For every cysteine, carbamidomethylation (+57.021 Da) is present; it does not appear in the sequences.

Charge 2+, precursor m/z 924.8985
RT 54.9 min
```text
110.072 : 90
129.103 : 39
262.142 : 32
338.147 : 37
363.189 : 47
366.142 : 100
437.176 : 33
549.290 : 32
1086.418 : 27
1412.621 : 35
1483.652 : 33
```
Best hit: [Acetyl]-ADHAGENDSFVDSVTDK, probability 90%
Elemental formula: C76H113N21O33
Calculated monoisotopic mass: 1847.7810 Da
Error: +0.8 ppm
Share of listed intensity explained: 100%
Backbone bonds with an ion: 6 of 16
Species: Solanum lycopersicum
Measured neutral mass: 1847.782 Da
Stretches of unproven order: A1-H3, G5-F10, V11-D12, S13-V14, D16-K17
Labelled peaks: immonium H = 110.072; y1-H2O = 129.103; y2 = 262.142; a3 = 338.147; y3 = 363.189; b3 = 366.142; b4 = 437.176; y5 = 549.290; b10 = 1086.418; y13 = 1412.621; y14 = 1483.652

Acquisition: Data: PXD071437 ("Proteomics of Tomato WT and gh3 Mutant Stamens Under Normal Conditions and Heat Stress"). Sample organism: Solanum lycopersicum. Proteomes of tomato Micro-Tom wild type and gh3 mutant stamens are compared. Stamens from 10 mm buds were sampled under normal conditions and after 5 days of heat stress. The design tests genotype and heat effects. Experimental condition: strain: Micro-Tom; material: stamens from 10 mm floral buds. Proteolysis: trypsin. Tandem mass spectra were obtained on Q Exactive.